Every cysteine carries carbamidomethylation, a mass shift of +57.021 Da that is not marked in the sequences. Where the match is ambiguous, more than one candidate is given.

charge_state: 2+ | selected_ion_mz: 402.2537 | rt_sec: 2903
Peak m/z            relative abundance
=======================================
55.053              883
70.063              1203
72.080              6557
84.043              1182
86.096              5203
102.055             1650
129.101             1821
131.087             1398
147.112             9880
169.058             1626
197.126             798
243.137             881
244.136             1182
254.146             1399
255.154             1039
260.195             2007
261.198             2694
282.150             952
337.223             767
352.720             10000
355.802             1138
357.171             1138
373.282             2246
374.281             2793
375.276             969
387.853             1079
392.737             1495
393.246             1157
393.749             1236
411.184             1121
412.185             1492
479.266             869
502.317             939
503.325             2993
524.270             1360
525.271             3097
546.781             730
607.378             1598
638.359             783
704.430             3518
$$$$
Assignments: {"147.11": "y1", "393.25": "y3", "607.38": "y5", "704.43": "y6", "352.72": "y6++", "197.13": "b2", "129.10": "y1-H2O", "70.06": "imm(P)", "72.08": "imm(V)", "86.10": "imm(L/I)"}
Best hit: VPTIFVK (0.90)
PTMs: none | Molecular formula: C40H66N8O9 | Share of listed intensity explained: 49% | Cleavages seen: 4 of 6 | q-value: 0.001 | Source protein: 5'-methylthioadenosine/S-adenosylhomocysteine nucleosidase 2 (L484_003229, W9R224) | Protein positions: 214-220 | Observed mass: 802.493 Da | Residues the ladder does not order: T3-I4, F5-V6

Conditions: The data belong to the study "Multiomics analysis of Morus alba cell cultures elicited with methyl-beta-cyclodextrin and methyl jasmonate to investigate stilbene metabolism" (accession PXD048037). The sample was taken from Morus alba. Sample conditions: material: suspension culture cells; extract: total protein, phenol extraction, tryptic digest; time: 48 h. The sample was digested using trypsin. Note that the data were acquired on 6550 iFunnel Q-TOF LC/MS with CID fragmentation.